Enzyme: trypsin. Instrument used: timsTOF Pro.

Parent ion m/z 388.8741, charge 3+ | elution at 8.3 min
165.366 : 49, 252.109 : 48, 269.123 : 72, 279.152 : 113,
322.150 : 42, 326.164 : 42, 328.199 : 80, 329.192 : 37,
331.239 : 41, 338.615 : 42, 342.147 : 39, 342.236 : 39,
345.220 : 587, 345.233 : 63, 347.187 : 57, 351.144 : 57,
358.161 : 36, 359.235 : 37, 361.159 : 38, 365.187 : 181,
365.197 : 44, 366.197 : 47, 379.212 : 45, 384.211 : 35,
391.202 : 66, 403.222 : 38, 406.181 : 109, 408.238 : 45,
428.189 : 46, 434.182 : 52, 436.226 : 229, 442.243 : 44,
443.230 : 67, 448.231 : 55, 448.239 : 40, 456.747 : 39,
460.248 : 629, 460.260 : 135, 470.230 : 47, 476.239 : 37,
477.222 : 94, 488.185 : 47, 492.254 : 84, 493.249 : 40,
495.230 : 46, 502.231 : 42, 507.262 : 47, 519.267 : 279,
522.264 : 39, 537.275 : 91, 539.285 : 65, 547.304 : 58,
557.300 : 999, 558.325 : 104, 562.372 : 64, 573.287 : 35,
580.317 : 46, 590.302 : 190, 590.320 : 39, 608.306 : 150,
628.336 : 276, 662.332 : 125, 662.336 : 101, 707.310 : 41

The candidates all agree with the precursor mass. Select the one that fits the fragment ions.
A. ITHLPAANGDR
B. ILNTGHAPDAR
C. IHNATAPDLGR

Final answer: C, IHNATAPDLGR. Matching the b and y ions to the spectrum gives 0 for A, 0 for B and 9 for C.

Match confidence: 0.99
Fragment annotation:
internal HN 252.109
y5++ 279.152
y3-NH3 328.199
y3 345.220
b3-H2O 347.187
b3 365.197
b4 436.226
y4-H2O 442.243
y4-NH3 443.230
y4 460.248
b5-H2O 519.267
b5 537.275
y5-H2O 539.285
y5 557.300
a6 580.317
b6-H2O 590.302
b6 608.306
y6 628.336